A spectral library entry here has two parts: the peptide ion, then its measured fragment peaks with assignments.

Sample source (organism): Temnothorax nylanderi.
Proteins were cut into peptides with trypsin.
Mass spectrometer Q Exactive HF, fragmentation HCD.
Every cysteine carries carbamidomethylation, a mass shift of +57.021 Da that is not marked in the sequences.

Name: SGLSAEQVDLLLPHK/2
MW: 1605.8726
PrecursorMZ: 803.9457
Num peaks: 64
159.077 11
172.072 7
178.053 48
184.072 10
185.165 9
201.124 9
207.115 8
210.026 29
215.137 8
228.254 16
235.119 34
246.183 8
253.094 10
258.114 9
258.143 25 b3
266.160 8 y2-H2O
284.170 24 y2
285.122 10
327.167 7 b4-H2O
363.216 10 y3-H2O
368.121 16
381.225 100 y3
453.209 7
481.206 15
485.707 7
494.310 23 y4
552.239 22
607.388 11 y5
621.263 15
636.284 12
639.278 10
640.277 10
720.479 8 y6
721.758 9
752.200 10
753.205 12
768.340 7
786.350 9
795.894 9
835.511 22 y7
836.370 10
933.815 10
934.577 18 y8
964.284 10
965.291 13
1045.606 7 y9-NH3
1062.626 12 y9
1063.655 8
1176.360 8
1191.683 20 y10
1198.552 8
1247.427 9
1248.420 14
1262.722 15 y11
1263.700 9
1287.422 9
1303.422 10
1304.442 26
1305.436 27
1307.448 10
1349.753 13 y12
1350.725 12
1441.486 9
1442.521 9
How sure: high, 99%

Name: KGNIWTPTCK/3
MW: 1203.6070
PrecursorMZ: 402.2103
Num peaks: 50
129.103 32 y1-H2O
130.065 100
130.086 10 y1-NH3
133.043 10 Imm-C(cam)
136.076 9
143.119 17
147.113 15 y1
148.076 5
159.092 56 Imm-W
160.044 7
175.119 12
178.054 17
187.087 11
187.144 11
189.066 15
193.099 6
193.937 6
194.099 6
210.026 11
215.139 11
217.084 11
228.257 31
242.523 10
253.126 19 y4++
260.197 10
262.088 8
283.140 11 b3-NH3
300.168 9 b3
307.145 31 y2
315.064 12
328.934 7
337.942 6
341.130 9
364.030 6
385.258 18 a4
396.227 10 b4-NH3
408.193 23 y3
413.251 17 b4
433.136 15
456.220 9
459.223 8
476.252 17
487.231 7 y4-H2O
505.246 35 y4
591.282 8
599.330 9 b5
606.289 10 y5
692.325 41
754.389 10
979.568 6
How sure: high, 99%